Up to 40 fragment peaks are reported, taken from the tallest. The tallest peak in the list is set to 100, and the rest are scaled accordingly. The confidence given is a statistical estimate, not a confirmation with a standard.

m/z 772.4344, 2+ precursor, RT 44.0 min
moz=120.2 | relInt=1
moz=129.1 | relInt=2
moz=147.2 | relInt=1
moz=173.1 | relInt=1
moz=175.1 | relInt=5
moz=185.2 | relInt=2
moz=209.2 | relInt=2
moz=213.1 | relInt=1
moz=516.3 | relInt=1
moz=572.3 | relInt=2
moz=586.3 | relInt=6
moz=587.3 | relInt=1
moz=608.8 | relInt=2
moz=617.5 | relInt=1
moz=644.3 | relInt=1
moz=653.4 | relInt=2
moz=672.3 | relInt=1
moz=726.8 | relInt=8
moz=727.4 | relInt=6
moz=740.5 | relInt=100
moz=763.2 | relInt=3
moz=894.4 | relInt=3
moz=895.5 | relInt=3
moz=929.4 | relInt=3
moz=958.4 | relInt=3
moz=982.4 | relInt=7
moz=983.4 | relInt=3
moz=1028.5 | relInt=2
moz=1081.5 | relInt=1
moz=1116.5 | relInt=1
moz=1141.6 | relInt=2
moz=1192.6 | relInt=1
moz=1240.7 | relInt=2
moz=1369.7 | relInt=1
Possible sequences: {"M(ox)RVLVVEDNALLR": "90%"}
PTMs: oxidation on M1
Precursor mass error: -0.6 ppm
Intensity explained: 14%
Backbone bonds with an ion: 6 of 12
Fragment ions: 175.1 y1; 516.3 b4; 586.3 y5; 929.4 y8; 958.4 b8; 1028.5 y9; 1141.6 y10; 1240.7 y11; 1369.7 b12

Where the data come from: The digestion used trypsin. The measurements used Orbitrap Fusion as the mass spectrometer and HCD for fragmentation. Fragment masses are of low resolution, good to about 0.5 m/z.